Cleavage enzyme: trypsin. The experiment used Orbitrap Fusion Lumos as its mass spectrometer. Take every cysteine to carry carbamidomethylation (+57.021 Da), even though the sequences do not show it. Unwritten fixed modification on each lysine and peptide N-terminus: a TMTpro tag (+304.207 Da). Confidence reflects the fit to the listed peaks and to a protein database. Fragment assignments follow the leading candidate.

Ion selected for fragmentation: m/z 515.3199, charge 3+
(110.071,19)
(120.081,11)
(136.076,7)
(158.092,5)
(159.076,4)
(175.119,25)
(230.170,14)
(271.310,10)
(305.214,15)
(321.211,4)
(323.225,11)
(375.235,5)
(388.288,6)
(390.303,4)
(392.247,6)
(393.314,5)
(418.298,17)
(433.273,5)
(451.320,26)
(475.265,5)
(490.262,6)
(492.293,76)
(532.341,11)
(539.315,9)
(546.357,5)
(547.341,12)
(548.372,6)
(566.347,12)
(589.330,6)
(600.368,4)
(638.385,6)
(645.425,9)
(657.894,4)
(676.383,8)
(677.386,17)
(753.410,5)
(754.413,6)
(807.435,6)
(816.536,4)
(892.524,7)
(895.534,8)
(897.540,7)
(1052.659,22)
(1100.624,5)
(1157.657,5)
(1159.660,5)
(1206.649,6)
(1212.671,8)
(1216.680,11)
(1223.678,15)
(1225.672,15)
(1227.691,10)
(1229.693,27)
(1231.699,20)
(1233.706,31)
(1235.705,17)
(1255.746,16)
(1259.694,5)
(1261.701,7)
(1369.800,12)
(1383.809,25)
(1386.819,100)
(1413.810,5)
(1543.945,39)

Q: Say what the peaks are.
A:
- F immonium, 120.081
- y1-NH3+, 158.092
- y1+, 175.119
- whole tag, 305.214
- y4-NH3+, 475.265
- y4+, 492.293
- b5++, 600.368
- y7+, 807.435
- b4+, 1052.659
- precursor+, 1543.945

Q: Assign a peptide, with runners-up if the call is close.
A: KLSDFGIR
Estimated confidence: 0.99

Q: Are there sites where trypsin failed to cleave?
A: 1 in total, after K1.

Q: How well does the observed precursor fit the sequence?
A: That is an error of 0.0 ppm, since the calculated m/z is 515.3199.

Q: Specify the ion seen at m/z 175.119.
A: Peak at m/z 175.119, assigned y1+: the last residue (R), charge 1+.